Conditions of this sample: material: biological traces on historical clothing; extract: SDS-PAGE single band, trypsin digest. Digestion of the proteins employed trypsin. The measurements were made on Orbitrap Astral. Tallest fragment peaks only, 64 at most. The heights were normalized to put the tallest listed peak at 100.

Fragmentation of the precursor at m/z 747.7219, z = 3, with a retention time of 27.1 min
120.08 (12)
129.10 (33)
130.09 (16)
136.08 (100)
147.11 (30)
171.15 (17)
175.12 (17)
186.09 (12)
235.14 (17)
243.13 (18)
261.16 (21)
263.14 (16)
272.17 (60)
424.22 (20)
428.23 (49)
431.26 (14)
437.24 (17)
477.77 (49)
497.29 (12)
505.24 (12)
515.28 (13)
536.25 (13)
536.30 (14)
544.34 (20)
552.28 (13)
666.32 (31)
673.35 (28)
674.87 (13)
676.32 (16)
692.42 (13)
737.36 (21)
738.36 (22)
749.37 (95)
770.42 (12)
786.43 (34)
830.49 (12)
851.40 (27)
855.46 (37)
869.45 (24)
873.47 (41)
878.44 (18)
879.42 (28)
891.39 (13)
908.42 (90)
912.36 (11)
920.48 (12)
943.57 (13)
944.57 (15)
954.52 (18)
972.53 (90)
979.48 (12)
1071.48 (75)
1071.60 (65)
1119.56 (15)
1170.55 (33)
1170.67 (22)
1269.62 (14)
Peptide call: KGDTLSAISVVVYGNANQYNK [0.99]
Modified residues: none | Calculated mass: 2240.1437 Da | Backbone bonds with an ion: 16 of 20 | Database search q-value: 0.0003 | Precursor neutral mass: 2240.144 Da | Residues the ladder does not order: K1-T4, S6-A7
What each peak is: 147.11 is y1, 261.16 is y2, 424.22 is y3, 552.28 is y4, 666.32 is y5, 737.36 is y6, 851.40 is y7, 908.42 is y8, 1071.48 is y9, 536.25 is y9++, 1170.55 is y10, 1269.62 is y11, 920.48 is y17++, 515.28 is b5, 673.35 is b7, 786.43 is b8, 873.47 is b9, 437.24 is b9++, 972.53 is b10, 1071.60 is b11, 536.30 is b11++, 1170.67 is b12, 129.10 is y1-H2O, 130.09 is y1-NH3, 891.39 is y8-NH3, 855.46 is b9-H2O, 428.23 is b9-H2O++, 954.52 is b10-H2O, 477.77 is b10-H2O++, 186.09 is internal-NA, 235.14 is internal-VY-CO, 263.14 is internal-VY, 136.08 is imm(Y)